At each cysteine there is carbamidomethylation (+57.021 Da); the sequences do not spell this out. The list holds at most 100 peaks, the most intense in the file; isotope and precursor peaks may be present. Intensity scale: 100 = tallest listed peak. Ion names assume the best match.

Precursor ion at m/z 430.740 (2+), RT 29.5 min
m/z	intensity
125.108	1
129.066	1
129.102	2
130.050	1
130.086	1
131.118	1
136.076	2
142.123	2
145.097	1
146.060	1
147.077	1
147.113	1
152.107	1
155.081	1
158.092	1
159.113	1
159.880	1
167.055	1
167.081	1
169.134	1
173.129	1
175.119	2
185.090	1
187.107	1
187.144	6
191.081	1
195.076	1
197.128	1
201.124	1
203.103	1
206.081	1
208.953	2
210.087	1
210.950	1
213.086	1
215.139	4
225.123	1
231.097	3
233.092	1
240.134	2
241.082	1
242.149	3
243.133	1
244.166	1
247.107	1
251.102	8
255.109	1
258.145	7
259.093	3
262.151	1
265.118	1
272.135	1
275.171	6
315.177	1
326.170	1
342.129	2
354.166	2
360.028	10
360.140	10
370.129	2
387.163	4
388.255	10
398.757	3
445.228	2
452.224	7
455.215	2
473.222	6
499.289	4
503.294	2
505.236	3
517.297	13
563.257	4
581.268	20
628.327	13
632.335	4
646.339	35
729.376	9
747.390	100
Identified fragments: 747.390 y6 | 646.339 y5 | 628.327 y5-H2O | 517.297 y4 | 360.140 internal TEE | 388.255 y3 | 729.376 y6-H2O | 258.145 y2-NH3 | 473.222 b4 | 187.144 a2 | 275.171 y2 | 499.289 y4-H2O | 215.139 b2 | 231.097 internal TE | 259.093 internal EE | 242.149 internal LQ | 455.215 b4-H2O | 342.129 internal TEE-H2O | 129.102 y1-H2O | 445.228 a4 | 197.128 b2-H2O | 147.113 y1 | 241.082 internal EE-H2O | 326.170 b3-H2O | 203.103 internal TE-CO | 213.086 internal TE-H2O | 225.123 internal EL-H2O | 130.086 y1-NH3 | 243.133 internal EL
Likeliest peptide: ITEELQK (high, 99%)
Modified residues: none
Elemental formula: C37H65N9O14
Theoretical neutral mass: 859.4651 Da
Intensity explained: 73%
Residues whose order the peaks leave open: none

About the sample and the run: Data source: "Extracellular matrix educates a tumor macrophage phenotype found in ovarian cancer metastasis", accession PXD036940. The sample is from Homo sapiens. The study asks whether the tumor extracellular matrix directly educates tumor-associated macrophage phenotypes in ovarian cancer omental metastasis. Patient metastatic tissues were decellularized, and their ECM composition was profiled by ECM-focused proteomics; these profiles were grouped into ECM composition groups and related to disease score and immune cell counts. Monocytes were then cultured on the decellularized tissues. Decellularized tissue sections; ECM enriched, solubilized in 8 M urea, reduced, alkylated, Lys-C and trypsin digested; label-free nanoUPLC-MS/MS (Orbitrap), Mascot search. Sample conditions: clinical group: ovarian cancer metastasis; extract: ECM enrichment, urea solubilization, trypsin digest. Enzyme used for proteolysis: trypsin. The measurements were made on Q Exactive.